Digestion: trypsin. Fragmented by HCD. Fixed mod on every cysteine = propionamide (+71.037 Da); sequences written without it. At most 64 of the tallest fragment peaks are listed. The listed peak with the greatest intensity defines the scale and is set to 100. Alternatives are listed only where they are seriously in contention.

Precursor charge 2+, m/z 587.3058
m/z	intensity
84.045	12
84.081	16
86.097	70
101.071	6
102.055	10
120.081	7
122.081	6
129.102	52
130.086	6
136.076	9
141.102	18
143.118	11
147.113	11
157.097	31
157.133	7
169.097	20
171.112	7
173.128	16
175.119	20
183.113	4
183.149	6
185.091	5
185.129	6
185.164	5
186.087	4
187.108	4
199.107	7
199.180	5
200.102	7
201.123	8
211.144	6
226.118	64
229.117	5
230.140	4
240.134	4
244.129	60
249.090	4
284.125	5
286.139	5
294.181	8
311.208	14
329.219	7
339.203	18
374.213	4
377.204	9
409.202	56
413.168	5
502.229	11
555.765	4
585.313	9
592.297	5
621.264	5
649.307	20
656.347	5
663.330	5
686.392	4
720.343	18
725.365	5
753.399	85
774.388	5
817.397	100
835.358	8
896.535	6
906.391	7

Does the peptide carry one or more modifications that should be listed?
Yes. The peptide carries the following: oxidation on M9.

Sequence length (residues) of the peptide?
Peptide length = 13 residues.

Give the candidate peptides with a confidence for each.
{"GVSLPAGAM(ox)GAAR": "very high, 99%"}

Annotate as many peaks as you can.
175.12 [y1 +R], 374.21 [y4 +GAA], 649.31 [y7 +GAM(ox)], 720.34 [y8 +A], 817.40 [y9 +P], 409.20 [y9²⁺], 157.10 [b2 +GV], 244.13 [b3 +S], 585.31 [y7-CH4SO], 656.35 [y8-CH4SO], 753.40 [y9-CH4SO], 377.20 [y9-CH4SO²⁺], 226.12 [b3-H2O], 339.20 [b4-H2O], 129.10 [a2], 141.10 [internal PA-CO], 169.10 [internal PA], 173.13 [internal SL-CO], 183.11 [internal SL-H2O], 183.15 [internal LP-CO], 187.11 [internal VS], 200.10 [internal AGA], 201.12 [internal SL], 211.14 [internal LP], 86.10 [L/I immonium]

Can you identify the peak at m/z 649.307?
m/z 649.307: y7, the last 7 residues (GAMGAAR), charge 1+.

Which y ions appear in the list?
y1, y4, y7, y8 and y9.

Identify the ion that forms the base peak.
m/z 817.397 is due to y9, that is, the last 9 residues (PAGAMGAAR), charge 1+.